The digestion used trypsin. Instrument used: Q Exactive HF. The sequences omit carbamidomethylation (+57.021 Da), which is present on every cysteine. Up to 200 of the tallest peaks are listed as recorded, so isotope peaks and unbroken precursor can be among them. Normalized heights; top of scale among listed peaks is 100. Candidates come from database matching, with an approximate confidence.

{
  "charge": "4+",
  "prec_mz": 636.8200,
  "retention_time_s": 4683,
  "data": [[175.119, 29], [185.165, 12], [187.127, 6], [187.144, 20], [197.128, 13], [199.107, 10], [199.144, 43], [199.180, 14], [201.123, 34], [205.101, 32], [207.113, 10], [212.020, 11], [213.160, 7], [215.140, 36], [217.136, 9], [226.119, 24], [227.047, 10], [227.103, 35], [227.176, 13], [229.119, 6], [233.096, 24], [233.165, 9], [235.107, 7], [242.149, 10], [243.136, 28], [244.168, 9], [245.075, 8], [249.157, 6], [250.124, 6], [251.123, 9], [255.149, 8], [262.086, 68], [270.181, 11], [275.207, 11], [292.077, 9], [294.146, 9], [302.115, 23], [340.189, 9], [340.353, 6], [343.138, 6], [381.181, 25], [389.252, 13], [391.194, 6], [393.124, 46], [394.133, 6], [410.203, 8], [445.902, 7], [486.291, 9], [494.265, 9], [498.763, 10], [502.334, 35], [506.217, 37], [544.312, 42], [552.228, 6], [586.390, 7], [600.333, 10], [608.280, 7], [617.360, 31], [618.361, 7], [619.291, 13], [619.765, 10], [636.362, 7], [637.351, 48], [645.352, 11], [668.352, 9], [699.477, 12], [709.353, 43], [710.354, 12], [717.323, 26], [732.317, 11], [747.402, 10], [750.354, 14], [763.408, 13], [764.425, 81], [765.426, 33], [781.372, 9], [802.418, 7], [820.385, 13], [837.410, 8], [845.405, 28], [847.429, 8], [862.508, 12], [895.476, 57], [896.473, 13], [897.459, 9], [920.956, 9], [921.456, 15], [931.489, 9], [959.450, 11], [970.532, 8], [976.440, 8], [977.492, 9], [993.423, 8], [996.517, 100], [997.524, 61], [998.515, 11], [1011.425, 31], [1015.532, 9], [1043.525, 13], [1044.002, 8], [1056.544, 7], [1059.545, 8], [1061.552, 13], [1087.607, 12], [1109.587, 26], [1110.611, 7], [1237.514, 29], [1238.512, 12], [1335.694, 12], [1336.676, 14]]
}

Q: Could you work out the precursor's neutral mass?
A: Result 2543.251 Da; calc: (m/z − 1.00728) × 4.

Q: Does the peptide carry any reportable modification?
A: Modifications to report: none.

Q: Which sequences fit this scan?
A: {"VVTCMIFKDDPEITMFDLNKK": "very strong, 99%"}

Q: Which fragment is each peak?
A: 275.207 = y2, 389.252 = y3, 502.334 = y4, 617.360 = y5, 764.425 = y6, 895.476 = y7, 996.517 = y8, 498.763 = y8^2, 1109.587 = y9, 1335.694 = y11, 668.352 = y11^2, 445.902 = y11^3, 847.429 = y14^2, 920.956 = y15^2, 977.492 = y16^2, 199.144 = b2, 600.333 = y5-NH3, 747.402 = y6-NH3, 340.189 = internal PEI, 391.194 = internal FKD, 393.124 = internal TCM, 552.228 = internal CMIF, 618.361 = y5+i, 765.426 = y6+i, 896.473 = y7+i, 921.456 = y15^2+i, 997.524 = y8+i

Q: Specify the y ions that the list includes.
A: y2, y3, y4, y5, y6, y7, y8, y9, y11, y14, y15 and y16.

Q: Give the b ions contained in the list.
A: b2.

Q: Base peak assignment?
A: mz=996.517; ion=y8; description=the last 8 residues (TMFDLNKK), charge 1+